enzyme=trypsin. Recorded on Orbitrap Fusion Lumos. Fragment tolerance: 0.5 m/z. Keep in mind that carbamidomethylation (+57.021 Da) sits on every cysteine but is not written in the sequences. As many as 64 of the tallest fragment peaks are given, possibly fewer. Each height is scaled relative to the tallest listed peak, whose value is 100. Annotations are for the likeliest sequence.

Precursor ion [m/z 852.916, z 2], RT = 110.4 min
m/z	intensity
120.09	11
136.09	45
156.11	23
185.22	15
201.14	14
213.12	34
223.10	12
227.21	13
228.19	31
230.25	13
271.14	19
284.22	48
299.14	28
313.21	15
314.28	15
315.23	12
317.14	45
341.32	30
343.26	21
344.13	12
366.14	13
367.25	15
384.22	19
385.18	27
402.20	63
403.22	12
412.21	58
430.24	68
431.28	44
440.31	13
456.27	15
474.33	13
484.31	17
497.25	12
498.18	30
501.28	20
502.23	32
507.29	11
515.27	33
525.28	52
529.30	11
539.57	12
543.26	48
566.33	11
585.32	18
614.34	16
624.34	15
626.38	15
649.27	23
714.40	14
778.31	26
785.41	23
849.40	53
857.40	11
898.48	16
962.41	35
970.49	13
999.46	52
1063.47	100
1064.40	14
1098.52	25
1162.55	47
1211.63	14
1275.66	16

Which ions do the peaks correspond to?
156.11 -> y1 +H | 213.12 -> y2 +G | 284.22 -> y3 +A | 502.23 -> y5 +AF | 649.27 -> y6 +M[Oxidation] | 778.31 -> y7 +E | 849.40 -> y8 +A | 962.41 -> y9 +L | 1063.47 -> y10 +T | 1162.55 -> y11 +V | 1275.66 -> y12 +L | 317.14 -> b4 | 430.24 -> b5 +L | 543.26 -> b6 +L | 484.31 -> y5-H2O | 299.14 -> b4-H2O | 412.21 -> b5-H2O | 525.28 -> b6-H2O | 624.34 -> b7-H2O | 402.20 -> a5 | 515.27 -> a6 | 614.34 -> a7 | 120.09 -> Imm-F | 1064.40 -> y10 13C

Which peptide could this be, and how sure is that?
1. SDGGLLVTLAEM[Oxidation]AFAGH (secure)

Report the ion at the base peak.
m/z 1063.47 represents y10, namely the last 10 residues (TLAEMAFAGH), charge 1+.

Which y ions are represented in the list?
y1, y2, y3, y5, y6, y7, y8, y9, y10, y11 and y12.